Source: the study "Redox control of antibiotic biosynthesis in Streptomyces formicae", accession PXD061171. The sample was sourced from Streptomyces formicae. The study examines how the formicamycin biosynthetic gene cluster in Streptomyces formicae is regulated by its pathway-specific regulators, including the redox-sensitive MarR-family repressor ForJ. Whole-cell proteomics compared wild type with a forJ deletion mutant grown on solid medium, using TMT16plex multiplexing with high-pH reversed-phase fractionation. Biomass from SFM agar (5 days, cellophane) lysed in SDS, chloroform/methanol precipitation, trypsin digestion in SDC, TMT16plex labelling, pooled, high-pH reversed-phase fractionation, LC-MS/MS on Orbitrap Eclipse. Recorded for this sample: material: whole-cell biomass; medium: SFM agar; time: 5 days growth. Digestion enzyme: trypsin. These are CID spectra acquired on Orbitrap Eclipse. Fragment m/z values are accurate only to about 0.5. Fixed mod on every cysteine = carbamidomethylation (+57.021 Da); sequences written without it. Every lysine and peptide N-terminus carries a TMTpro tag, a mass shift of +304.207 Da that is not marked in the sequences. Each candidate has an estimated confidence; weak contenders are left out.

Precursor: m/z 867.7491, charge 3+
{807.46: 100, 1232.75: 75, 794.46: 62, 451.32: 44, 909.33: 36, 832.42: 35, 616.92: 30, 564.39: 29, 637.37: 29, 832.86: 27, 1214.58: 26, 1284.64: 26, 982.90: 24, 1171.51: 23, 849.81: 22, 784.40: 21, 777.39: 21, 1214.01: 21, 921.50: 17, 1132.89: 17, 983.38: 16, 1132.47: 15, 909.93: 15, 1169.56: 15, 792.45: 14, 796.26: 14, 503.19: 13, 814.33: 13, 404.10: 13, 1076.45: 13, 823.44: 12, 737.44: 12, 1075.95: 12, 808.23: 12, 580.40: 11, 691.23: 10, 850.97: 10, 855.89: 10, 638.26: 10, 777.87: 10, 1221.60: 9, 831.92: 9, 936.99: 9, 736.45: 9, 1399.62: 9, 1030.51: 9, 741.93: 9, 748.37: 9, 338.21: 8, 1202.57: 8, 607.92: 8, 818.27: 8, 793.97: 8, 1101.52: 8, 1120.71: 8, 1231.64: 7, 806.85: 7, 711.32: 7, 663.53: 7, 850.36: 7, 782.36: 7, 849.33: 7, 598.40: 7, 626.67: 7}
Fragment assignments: 338.21 y2 +YR, 451.32 y3 +L, 580.40 y4 +E, 637.37 y5 +G, 784.40 y6 +F, 1030.51 y8 +M(ox)V, 1101.52 y9 +A, 1202.57 y10 +T, 1169.56 b8, 1399.62 b10 +TE, 909.33 b14++, 982.90 b15++ +F, 1076.45 b17++ +GE, 1132.89 b18++ +L, 1214.01 b19++ +Y, 741.93 b11-H2O++, 777.39 b12-H2O++, 638.26 y5 isotope
Peptide: YDLSEDAATETAM(ox)VFGELYR (strong, 90%)
Mods: oxidation on M13 | Elemental formula: C108[13C]7H174N24[15N]2O40S | Theoretical neutral mass: 2600.2277 Da | Mass error: -0.9 ppm | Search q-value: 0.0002 | Order not fixed by the main ion series: Y1-A8, T9-E10, M13-V14